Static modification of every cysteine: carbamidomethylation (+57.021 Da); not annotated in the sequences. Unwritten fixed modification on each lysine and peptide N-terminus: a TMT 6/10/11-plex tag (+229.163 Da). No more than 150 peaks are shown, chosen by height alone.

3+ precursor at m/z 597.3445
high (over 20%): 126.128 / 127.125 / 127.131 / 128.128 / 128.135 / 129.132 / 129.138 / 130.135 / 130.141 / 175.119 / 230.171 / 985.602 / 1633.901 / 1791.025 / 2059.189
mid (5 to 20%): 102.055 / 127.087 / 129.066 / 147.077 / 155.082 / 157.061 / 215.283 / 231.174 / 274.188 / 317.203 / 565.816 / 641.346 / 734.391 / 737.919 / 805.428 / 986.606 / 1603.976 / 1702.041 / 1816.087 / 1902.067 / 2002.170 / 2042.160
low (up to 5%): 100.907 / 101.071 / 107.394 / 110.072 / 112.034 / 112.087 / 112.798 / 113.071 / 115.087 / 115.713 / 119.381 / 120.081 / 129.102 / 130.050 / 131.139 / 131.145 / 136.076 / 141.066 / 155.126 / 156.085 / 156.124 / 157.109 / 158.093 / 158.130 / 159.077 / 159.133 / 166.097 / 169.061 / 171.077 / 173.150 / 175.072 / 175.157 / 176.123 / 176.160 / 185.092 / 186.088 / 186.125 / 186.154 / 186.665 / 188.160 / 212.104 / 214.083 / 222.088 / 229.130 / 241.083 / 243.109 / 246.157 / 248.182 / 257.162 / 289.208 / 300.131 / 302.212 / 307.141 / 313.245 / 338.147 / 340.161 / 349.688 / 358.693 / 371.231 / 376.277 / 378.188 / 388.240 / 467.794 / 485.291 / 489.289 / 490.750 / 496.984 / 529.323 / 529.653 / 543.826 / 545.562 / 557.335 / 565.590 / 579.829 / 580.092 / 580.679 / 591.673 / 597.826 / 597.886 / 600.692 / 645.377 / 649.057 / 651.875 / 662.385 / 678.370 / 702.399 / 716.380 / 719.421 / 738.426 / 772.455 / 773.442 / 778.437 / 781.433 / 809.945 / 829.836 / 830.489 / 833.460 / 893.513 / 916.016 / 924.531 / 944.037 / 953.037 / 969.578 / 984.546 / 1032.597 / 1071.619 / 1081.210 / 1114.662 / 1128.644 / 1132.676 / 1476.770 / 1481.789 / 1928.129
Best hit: SATTSGAPGVEKAR
Conf.: 0.99
Mods: only the fixed ones | Molecular formula: C70[13C]8H134N20[15N]2O25 | Precursor mass error: +1.0 ppm | Backbone bonds with an ion: 9 of 13 | Source protein: Ral GTPase-activating protein subunit alpha-2 (RALGAPA2, Q2PPJ7) | Protein positions: 713-726 | Neutral mass: 1789.012 Da | Order not fixed by the main ion series: T4-S5, P8-E11
Peak identities: 175.12 y1 | 246.16 y2 | 302.21 y3(2+) | 985.60 y7 | 557.34 y9(2+) | 317.20 b1 | 388.24 b2 | 489.29 b3 | 734.39 b6 | 805.43 b7 | 157.11 y1-H2O | 158.09 y1-NH3 | 229.13 y2-NH3 | 716.38 b6-H2O | 289.21 a1 | 591.67 prec-NH3(3+) | 102.06 Imm-E | 112.09 Imm-R-NH3 | 230.17 intact tag | 126.13 reporter | 127.13 reporter | 127.13 reporter | 128.13 reporter | 128.14 reporter | 129.13 reporter | 129.14 reporter | 130.14 reporter | 130.14 reporter | 131.14 reporter | 131.15 reporter | 176.12 y1 iso1 | 231.17 intact tag iso1 | 986.61 y7 iso1

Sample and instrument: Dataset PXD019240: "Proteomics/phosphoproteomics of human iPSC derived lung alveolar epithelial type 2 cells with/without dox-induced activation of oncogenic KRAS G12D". Source organism: Homo sapiens. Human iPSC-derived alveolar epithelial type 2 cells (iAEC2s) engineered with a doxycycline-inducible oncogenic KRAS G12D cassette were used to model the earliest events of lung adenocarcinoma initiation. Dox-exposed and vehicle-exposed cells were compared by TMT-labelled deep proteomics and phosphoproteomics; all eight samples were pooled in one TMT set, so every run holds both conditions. The sample: strain: iPSC line with NKX2-1 GFP and SFTPC tdTomato reporters; material: iPSC-derived alveolar epithelial type 2 cells; genotype: doxycycline-inducible KRAS G12D in AAVS1; extract: whole proteome; tmt mix: doxycycline vs vehicle. The digest was prepared with trypsin. The peptides were measured on Q Exactive HF-X. The peak lists were processed by MaxQuant, which moves fragments of known charge to their 1+ m/z.